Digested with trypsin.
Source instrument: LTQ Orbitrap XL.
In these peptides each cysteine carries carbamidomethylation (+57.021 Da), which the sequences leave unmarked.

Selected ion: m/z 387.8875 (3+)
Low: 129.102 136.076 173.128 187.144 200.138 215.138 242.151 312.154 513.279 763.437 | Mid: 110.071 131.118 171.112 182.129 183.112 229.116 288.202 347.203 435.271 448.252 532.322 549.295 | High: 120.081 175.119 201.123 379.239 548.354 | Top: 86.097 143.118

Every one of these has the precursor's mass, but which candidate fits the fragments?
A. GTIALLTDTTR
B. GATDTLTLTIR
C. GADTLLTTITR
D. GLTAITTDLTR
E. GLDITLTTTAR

Best fit: E
b and y ions matched to peaks: 1 for A, 2 for B, 1 for C, 2 for D and 6 for E.

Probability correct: 0.99
Fragment matches: L/I immonium at 86.097, a2 at 143.118, b2 at 171.112, y1 at 175.119, internal IT-CO at 187.144, internal LD-CO at 201.123, internal IT at 215.138, internal LD at 229.116, y3 at 347.203, y4 at 448.252, y5 at 549.295, y7 at 763.437